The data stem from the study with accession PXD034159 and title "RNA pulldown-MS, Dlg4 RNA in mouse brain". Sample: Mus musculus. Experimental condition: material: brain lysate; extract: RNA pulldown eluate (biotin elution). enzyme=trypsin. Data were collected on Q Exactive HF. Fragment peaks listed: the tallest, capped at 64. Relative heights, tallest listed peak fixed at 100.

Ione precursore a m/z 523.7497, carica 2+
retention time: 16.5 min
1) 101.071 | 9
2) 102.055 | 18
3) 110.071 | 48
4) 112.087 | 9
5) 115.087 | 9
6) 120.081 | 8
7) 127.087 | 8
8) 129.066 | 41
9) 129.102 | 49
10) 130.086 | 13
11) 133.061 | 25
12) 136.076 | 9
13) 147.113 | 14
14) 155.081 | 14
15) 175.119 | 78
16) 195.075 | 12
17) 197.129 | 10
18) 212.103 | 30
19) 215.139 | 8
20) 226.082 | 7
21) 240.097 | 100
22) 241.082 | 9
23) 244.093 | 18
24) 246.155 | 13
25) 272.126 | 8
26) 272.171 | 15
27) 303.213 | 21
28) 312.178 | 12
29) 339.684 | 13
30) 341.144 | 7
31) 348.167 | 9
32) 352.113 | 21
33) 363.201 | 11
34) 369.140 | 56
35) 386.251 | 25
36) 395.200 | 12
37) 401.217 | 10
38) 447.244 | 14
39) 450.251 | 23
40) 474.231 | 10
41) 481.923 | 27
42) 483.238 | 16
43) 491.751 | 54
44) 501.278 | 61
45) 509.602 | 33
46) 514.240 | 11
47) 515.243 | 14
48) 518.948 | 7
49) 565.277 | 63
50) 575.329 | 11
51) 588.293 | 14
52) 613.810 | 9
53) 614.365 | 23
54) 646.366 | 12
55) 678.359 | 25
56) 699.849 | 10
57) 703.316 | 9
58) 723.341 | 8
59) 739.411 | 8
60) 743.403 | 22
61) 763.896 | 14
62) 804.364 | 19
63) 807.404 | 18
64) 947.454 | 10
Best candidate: (pyro)-QQEIDM(ox)KR, confident
Modifications: cyclisation to pyroglutamate on the N-terminus and oxidation on M6
Chemical formula: C42H71N13O16S
Error: -1.3 ppm
Source protein: Unconventional myosin-VI (Myo6, Q64331)
Assignments: 175.119 (y1), 303.213 (y2), 450.251 (y3), 565.277 (y4), 678.359 (y5), 339.684 (y5++), 807.404 (y6), 240.097 (b2), 369.140 (b3), 386.251 (y3-CH4SO), 501.278 (y4-CH4SO), 614.365 (y5-CH4SO), 743.403 (y6-CH4SO), 395.200 (y6-H2O++), 352.113 (b3-NH3), 212.103 (a2), 341.144 (a3), 491.751 (precursor-CH4SO++), 101.071 (immonium Q), 102.055 (immonium E), 112.087 (immonium R-NH3)